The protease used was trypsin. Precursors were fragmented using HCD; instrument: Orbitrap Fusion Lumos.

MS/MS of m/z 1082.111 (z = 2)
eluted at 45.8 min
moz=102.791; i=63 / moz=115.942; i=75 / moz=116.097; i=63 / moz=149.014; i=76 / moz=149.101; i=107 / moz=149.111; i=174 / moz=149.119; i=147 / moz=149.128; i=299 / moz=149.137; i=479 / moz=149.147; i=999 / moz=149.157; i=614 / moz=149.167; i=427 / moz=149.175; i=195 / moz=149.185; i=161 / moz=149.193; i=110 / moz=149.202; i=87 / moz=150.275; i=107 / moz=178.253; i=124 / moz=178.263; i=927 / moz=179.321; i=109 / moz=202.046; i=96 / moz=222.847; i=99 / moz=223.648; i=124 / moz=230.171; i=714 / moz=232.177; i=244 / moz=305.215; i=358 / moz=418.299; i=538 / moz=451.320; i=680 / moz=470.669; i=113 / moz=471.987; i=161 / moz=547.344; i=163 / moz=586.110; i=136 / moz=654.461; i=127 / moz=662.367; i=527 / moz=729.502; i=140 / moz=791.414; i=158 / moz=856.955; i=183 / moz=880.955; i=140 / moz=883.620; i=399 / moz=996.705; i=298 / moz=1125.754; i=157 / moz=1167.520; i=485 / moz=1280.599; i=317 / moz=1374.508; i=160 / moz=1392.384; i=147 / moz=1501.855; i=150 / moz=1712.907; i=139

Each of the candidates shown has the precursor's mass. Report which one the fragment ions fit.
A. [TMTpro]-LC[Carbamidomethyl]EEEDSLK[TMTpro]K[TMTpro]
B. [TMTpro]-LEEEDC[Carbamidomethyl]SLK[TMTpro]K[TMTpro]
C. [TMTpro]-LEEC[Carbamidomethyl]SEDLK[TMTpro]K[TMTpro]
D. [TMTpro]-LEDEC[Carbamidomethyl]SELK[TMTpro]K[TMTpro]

D fits best. Matches (b and y ions) = 8 for A, 9 for B, 9 for C and 13 for D.

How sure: firm, 99%
Peak assignments: {"305.22": "cleaved tag", "418.30": "b1", "451.32": "y1", "547.34": "b2", "662.37": "b3", "791.41": "b4", "856.96": "b9(2+)", "883.62": "y2", "996.71": "y3", "1125.75": "y4", "1167.52": "b7", "1280.60": "b8", "1501.86": "y7", "1712.91": "b9"}